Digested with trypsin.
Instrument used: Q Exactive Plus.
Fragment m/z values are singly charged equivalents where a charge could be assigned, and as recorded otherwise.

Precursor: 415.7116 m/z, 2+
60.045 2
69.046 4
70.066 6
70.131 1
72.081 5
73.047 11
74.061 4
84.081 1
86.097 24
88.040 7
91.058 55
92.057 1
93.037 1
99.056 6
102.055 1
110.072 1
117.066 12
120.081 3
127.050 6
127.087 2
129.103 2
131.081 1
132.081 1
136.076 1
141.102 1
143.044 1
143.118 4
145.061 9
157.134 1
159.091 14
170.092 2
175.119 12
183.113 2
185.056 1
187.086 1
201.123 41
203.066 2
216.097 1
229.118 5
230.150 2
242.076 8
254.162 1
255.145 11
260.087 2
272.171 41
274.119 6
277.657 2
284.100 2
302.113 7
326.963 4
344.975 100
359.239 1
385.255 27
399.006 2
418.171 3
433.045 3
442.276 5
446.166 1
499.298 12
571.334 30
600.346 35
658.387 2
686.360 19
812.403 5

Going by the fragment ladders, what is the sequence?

Since the precursor at m/z 415.7116 has charge 2+, its neutral mass is 829.409 Da.

The y ions, taken from the C-terminus, build up from water plus a proton (19.018):
y1 175.119: +156.101 = R
y2 272.171: +97.052 = P
y3 385.255: +113.084 = L/I
y4 571.334: +186.079 = W
y5 686.360: +115.026 = D
The last y ion falls 144.06 short of MH+, which corresponds to a gap that may be G + S (this step gives no order)

Reading from the N-terminal end, the b series starts at a proton (1.007):
b2 145.061: +144.054 = a gap that may be G + S (this step gives no order)
b3 260.087: +115.026 = D
b4 446.166: +186.079 = W
Last b ion to MH+ minus water: 366.24 = residues not identified by this step

What the steps support is (144.054 Da)DWLPR; they leave the rest open. Read L as L or I.

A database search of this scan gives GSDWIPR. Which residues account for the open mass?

GS weighs 144.053, for the gap of 144.054.
The peptide's calculated mass is 829.408 Da.

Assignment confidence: very strong
Marked peaks: 175.119 = y1, 272.171 = y2, 385.255 = y3, 571.334 = y4, 686.360 = y5, 145.061 = b2, 260.087 = b3, 446.166 = b4, 254.162 = y2-H2O, 255.145 = y2-NH3, 277.657 = y4-NH3^2, 127.050 = b2-H2O, 242.076 = b3-H2O, 117.066 = a2, 418.171 = a4, 60.045 = imm. S, 70.066 = imm. P, 86.097 = imm. L/I, 88.040 = imm. D, 159.091 = imm. W